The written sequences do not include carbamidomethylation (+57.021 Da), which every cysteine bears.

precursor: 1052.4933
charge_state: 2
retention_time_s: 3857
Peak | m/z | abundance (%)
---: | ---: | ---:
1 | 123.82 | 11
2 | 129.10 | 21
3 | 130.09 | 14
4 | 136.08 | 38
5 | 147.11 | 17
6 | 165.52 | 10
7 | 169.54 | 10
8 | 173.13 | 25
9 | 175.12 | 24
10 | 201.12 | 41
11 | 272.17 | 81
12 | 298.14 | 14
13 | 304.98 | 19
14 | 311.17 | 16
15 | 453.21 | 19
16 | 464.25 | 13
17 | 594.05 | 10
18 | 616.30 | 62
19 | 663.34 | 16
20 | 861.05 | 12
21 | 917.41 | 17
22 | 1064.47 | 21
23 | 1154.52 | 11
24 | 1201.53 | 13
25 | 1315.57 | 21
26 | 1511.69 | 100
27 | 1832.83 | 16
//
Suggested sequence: SLAGYTPVNHFWDQSEPR [99%]
PTMs: none
Formula: C95H134N26O29
Theoretical neutral mass: 2102.9810 Da
Mass error: -4.3 ppm
Cleavages seen: 9 of 17
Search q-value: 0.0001
Taxon: Mus musculus
Neutral mass: 2102.972 Da
Stretches of unproven order: S1-L2, A3-T6, P7-V8, W12-D13, Q14-E16
Annotated peaks: 175.12 y1, 272.17 y2, 616.30 y5, 917.41 y7, 1064.47 y8, 1201.53 y9, 1315.57 y10, 1511.69 y12, 201.12 b2, 1832.83 b16, 311.17 b4-H2O, 173.13 a2, 136.08 imm. Y

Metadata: The specimen is from Mus musculus. The sample: material: male germ cells; fraction: fraction 3. Enzyme used for proteolysis: trypsin. Instrument used: Q Exactive HF. Fragmentation used: HCD.